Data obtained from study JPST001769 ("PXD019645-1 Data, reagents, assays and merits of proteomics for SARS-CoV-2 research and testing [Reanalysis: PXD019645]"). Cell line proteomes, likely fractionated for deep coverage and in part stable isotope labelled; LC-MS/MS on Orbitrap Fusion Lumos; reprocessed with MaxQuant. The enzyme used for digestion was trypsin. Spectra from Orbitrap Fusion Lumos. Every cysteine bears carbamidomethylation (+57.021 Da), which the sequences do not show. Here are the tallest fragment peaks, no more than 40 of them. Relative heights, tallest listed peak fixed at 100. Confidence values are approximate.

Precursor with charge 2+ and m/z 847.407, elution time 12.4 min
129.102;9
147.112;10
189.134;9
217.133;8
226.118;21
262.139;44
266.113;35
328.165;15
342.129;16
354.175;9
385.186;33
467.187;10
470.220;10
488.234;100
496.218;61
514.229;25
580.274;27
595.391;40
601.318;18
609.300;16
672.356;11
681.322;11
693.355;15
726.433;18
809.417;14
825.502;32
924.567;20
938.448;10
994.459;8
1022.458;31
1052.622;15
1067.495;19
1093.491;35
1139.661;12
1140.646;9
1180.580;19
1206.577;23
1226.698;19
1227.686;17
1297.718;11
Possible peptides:
  [Gln->pyro-Glu]-QGPFTLEEHALPEDK (prob. 0.99)
PTMs: cyclisation to pyroglutamate on the N-terminus; Molecular formula: C76H112N18O26; Share of listed intensity explained: 61%
Identified fragments:
m/z 129.102: y1-18
m/z 147.112: y1
m/z 262.139: y2
m/z 266.113: b3
m/z 342.129: PED internal
m/z 467.187: EEHA internal
m/z 470.220: y4-18
m/z 488.234: y4
m/z 496.218: b5-18
m/z 514.229: b5
m/z 601.318: y5
m/z 609.300: b6-18
m/z 672.356: y6
m/z 809.417: y7
m/z 938.448: y8
m/z 994.459: a9
m/z 1022.458: b9
m/z 1067.495: y9
m/z 1093.491: b10
m/z 1180.580: y10
m/z 1206.577: b11